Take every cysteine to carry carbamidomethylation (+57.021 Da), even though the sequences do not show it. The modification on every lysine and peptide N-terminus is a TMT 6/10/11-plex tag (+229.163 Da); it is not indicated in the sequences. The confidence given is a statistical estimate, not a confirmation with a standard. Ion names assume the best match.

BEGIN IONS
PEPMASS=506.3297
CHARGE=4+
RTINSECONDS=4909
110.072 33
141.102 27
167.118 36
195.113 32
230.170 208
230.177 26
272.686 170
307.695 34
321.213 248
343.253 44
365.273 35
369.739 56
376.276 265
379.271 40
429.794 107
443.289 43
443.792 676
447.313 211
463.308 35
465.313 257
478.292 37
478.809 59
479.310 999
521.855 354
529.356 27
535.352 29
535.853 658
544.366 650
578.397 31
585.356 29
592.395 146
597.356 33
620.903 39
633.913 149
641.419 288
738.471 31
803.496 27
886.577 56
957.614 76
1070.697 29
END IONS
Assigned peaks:
y1 376.28
y2 447.31
y3 544.37
y3^2 272.69
y4 641.42
y4^2 321.21
y5 738.47
y5^2 369.74
b3^2 379.27
b4 886.58
b4^2 443.79
b5 957.61
b5^2 479.31
b6 1070.70
b6^2 535.85
b7^2 592.40
b8-18^2 633.91
internal PP-28 167.12
internal PP 195.11
tag ion 230.17
Plausible peptides:
* GKLEAIITPPPAK, 99%
Error: +2.0 ppm
Bonds covered: 10 of 12
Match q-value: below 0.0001
From protein: Core histone macro-H2A.1 (MACROH2A1, O75367)
Order not fixed by the main ion series: G1-L3

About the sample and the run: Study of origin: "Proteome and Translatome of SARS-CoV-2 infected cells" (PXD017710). This sample is of Homo sapiens origin. Recorded for this sample: run type: fraction series; material: cells; fraction: 7. The proteins underwent trypsin digestion. The instrument was Q Exactive HF, and the fragmentation method was HCD.